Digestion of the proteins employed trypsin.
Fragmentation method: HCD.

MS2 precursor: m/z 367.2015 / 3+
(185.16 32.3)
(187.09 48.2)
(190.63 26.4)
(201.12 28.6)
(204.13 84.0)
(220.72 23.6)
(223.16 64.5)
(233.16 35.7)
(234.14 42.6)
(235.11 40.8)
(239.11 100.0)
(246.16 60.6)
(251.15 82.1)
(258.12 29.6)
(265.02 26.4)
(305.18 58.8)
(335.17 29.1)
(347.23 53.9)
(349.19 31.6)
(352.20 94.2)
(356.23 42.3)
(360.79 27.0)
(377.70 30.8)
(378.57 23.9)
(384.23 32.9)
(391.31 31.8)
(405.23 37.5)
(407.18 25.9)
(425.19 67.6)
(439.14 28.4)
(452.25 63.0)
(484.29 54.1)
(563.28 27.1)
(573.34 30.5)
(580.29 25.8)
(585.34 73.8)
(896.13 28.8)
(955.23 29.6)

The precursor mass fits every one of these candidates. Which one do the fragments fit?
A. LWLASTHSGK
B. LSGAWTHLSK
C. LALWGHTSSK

Which one? B, LSGAWTHLSK.

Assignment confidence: high
Peak identities:
* 234.14 = y2
* 347.23 = y3
* 484.29 = y4
* 585.34 = y5
* 201.12 = b2
* 377.70 = y6-NH3++